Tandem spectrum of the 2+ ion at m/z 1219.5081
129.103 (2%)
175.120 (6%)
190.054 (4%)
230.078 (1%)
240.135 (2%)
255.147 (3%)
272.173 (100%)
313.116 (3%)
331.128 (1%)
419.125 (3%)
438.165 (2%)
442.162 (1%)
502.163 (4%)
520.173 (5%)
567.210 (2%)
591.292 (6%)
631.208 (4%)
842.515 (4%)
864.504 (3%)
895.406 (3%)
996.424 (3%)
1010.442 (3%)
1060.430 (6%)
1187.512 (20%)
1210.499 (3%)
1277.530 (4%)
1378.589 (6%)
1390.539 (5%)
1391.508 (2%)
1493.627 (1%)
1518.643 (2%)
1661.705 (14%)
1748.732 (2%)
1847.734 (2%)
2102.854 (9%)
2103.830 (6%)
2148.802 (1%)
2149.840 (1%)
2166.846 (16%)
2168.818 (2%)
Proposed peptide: [+42.0106]-M[+15.9949]NDTEKPADTPSEEEDFGDPR
Confidence: 99%
Mods: acetylation on the N-terminus and oxidation on M1
Chemical formula: C99H148N26O44S
Precursor error: +6.3 ppm
Explained intensity: 85%
Backbone bonds with an ion: 11 of 20
From protein: Choline transporter-like protein 5 (SLC44A5, Q8NCS7)
Position in protein: 1-21
Species: Homo sapiens
Order not shown by the fragments: N2-D3, P7-A8, P11-D16, F17-D19
Peak identities:
129.103 (2%) (unassigned)
175.120 (6%) (y1)
190.054 (4%) (b1)
230.078 (1%) (internal ND)
240.135 (2%) (unassigned)
255.147 (3%) (y2-NH3)
272.173 (100%) (y2)
313.116 (3%) (internal NDT-H2O)
331.128 (1%) (internal NDT)
419.125 (3%) (b3)
438.165 (2%) (unassigned)
442.162 (1%) (unassigned)
502.163 (4%) (b4-H2O)
520.173 (5%) (b4)
567.210 (2%) (unassigned)
591.292 (6%) (y5)
631.208 (4%) (b5-H2O)
842.515 (4%) (unassigned)
864.504 (3%) (unassigned)
895.406 (3%) (y16(2+))
996.424 (3%) (unassigned)
1010.442 (3%) (y18(2+))
1060.430 (6%) (b9)
1187.512 (20%) (p-CH4SO(2+))
1210.499 (3%) (p-H2O(2+))
1277.530 (4%) (y11)
1378.589 (6%) (y12)
1390.539 (5%) (unassigned)
1391.508 (2%) (unassigned)
1493.627 (1%) (y13)
1518.643 (2%) (unassigned)
1661.705 (14%) (y15)
1748.732 (2%) (unassigned)
1847.734 (2%) (b16)
2102.854 (9%) (b19-CH4SO)
2103.830 (6%) (unassigned)
2148.802 (1%) (unassigned)
2149.840 (1%) (b19-NH3)
2166.846 (16%) (b19)
2168.818 (2%) (unassigned)

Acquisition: The analysed material came from Homo sapiens. Protease used: trypsin. The peptide ions were fragmented by HCD.